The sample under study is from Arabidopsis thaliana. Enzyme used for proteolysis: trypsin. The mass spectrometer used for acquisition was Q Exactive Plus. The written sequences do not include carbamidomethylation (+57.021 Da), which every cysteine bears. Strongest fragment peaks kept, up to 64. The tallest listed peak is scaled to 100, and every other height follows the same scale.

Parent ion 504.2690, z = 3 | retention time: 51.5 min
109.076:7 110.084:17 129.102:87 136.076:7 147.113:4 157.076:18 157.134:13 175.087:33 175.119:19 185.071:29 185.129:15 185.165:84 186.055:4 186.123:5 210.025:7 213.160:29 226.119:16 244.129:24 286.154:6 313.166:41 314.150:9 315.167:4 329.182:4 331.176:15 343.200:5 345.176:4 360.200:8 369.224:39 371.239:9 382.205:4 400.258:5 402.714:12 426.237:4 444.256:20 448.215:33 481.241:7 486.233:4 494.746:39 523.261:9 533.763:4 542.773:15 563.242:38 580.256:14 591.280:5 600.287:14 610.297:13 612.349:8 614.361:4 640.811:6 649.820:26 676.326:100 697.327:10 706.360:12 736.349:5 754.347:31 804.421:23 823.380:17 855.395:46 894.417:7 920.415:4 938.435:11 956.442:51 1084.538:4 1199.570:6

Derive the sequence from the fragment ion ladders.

The precursor's neutral mass is 1509.785 Da, given m/z 504.2690 and charge 3+.

y series | from C-terminus | start H2O + H+ (19.018):
y1 175.119: +156.101 = R
y3 360.200: +185.081 = a gap that fits A + N, or G + Q (order open)
y4 523.261: +163.061 = Y
y5 610.297: +87.036 = S
y6 697.327: +87.030 = S
y7 754.347: +57.020 = G
y8 855.395: +101.048 = T
y9 956.442: +101.047 = T
y10 1084.538: +128.096 = K
y11 1199.570: +115.032 = D
Between the last y ion and the whole peptide (MH+): 311.22 = a gap, left open

The steps fix [gap 311.22]DKTTGSSY[gap 185.081]R, where a mass stands for residues that they leave open.

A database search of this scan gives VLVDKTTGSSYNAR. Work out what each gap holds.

311.22 = VLV (calculated 311.221)
185.081 = NA (calculated 185.080)
The peptide's calculated mass is 1509.779 Da.

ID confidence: 0.99
Interpreted peaks: 175.12: y1, 360.20: y3, 523.26: y4, 610.30: y5, 697.33: y6, 754.35: y7, 855.40: y8, 956.44: y9, 1084.54: y10, 542.77: y10^2, 1199.57: y11, 600.29: y11^2, 649.82: y12^2, 706.36: y13^2, 213.16: b2, 938.44: y9-18, 533.76: y10-18^2, 591.28: y11-18^2, 640.81: y12-18^2, 185.17: a2, 343.20: VDK internal, 345.18: DKT internal, 136.08: immonium Y